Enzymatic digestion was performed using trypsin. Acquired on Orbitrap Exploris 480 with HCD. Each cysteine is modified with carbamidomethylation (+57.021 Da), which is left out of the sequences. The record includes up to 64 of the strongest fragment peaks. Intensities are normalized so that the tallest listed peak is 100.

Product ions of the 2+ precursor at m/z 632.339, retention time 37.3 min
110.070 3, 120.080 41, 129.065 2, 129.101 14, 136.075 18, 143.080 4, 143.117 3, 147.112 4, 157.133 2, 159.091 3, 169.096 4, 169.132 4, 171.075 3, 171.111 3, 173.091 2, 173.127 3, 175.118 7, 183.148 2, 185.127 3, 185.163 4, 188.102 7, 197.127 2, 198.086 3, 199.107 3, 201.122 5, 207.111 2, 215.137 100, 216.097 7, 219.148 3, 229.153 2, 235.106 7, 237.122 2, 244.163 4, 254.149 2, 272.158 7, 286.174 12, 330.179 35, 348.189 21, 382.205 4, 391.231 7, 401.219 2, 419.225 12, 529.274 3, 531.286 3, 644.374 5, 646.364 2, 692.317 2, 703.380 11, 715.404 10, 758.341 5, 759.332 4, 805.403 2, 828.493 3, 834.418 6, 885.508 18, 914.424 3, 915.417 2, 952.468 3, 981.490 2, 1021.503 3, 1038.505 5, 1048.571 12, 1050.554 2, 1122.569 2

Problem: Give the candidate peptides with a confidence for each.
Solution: NTYGLALNLER
Estimated confidence: near certain
Runners-up: n/a

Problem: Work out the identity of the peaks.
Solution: {"136.075": "imm. Y", "175.118": "y(1)", "188.102": "a(2)", "198.086": "b(2)-H2O", "216.097": "b(2)", "531.286": "y(4)", "644.374": "y(5)", "715.404": "y(6)", "828.493": "y(7)", "885.508": "y(8)", "1048.571": "y(9)"}

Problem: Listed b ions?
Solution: b2.

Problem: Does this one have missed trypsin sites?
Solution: None present.

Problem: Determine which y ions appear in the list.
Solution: y1, y4, y5, y6, y7, y8 and y9.

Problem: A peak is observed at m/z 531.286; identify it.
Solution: The ion at m/z 531.286 is y(4), corresponding to the last 4 residues (NLER), charge 1+.